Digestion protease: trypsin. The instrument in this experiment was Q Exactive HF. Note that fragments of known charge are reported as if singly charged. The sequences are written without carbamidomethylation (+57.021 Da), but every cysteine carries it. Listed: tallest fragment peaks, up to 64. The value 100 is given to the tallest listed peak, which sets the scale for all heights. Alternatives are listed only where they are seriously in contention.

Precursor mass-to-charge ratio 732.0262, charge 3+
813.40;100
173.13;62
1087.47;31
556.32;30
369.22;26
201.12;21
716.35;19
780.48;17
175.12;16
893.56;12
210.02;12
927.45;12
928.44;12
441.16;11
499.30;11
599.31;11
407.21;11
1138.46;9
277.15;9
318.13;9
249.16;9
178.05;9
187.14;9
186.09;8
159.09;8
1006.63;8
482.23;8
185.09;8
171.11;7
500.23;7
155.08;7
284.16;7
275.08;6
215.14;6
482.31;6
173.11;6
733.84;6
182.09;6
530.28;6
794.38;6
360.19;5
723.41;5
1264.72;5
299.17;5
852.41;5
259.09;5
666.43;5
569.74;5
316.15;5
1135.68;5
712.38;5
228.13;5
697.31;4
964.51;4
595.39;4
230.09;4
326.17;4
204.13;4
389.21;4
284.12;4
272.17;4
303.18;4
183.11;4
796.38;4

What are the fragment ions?
175.12 (y1) | 303.18 (y2) | 499.30 (y4) | 556.32 (y5) | 716.35 (y6) | 813.40 (y7) | 407.21 (y7++) | 927.45 (y8) | 1087.47 (y9) | 201.12 (b2) | 796.38 (y7-NH3) | 183.11 (b2-H2O) | 284.16 (b3-H2O) | 500.23 (b5-H2O) | 599.31 (b6-H2O) | 712.38 (b7-H2O) | 173.13 (a2) | 155.08 (internal GP) | 187.14 (internal IT-CO) | 215.14 (internal IT) | 228.13 (internal VQ) | 249.16 (internal LY-CO) | 275.08 (internal CN) | 277.15 (internal LY) | 316.15 (internal TDV) | 318.13 (internal TTD)

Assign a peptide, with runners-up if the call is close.
SITTDVLYTICNPCGPVQR (confidence 0.99)

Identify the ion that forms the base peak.
Peak m/z 813.40 -> y7: the last 7 residues (PCGPVQR), charge 1+.

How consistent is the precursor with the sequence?
The calculated m/z is 732.0259, so the error is +0.4 ppm.

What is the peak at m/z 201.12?
Identity of m/z 201.12: b2 - the first 2 residues (SI), charge 1+.

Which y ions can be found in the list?
y1, y2, y4, y5, y6, y7, y8 and y9.